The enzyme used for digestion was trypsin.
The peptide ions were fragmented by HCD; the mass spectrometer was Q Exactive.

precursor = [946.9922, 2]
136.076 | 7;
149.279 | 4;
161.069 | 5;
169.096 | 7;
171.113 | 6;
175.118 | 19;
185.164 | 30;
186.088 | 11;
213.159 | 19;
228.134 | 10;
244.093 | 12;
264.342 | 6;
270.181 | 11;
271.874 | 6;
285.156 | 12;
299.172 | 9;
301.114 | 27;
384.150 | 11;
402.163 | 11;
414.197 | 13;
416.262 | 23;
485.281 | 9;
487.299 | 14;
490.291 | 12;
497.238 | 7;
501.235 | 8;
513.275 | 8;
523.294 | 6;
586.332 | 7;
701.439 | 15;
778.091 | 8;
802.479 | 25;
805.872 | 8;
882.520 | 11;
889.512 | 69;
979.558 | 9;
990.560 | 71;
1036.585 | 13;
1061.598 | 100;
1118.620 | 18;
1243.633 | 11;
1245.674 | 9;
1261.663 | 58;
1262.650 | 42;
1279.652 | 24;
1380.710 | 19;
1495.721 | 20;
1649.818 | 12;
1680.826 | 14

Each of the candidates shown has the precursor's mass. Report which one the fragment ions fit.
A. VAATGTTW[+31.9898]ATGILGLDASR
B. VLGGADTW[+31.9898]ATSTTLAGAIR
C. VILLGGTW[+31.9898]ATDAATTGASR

B

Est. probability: 90%
Annotation: {"internal LG": 171.113, "y1": 175.118, "a2": 185.164, "internal GGA": 186.088, "b2": 213.159, "internal LGG": 228.134, "internal GAD": 244.093, "b3": 270.181, "internal LGGA": 299.172, "internal GGAD": 301.114, "y4": 416.262, "y5": 487.299, "b6": 513.275, "y7": 701.439, "y8": 802.479, "y9": 889.512, "y10": 990.560, "y11": 1061.598, "y12-H2O": 1261.663, "y12-NH3": 1262.650, "y12": 1279.652, "y13": 1380.710, "y14": 1495.721, "y17": 1680.826}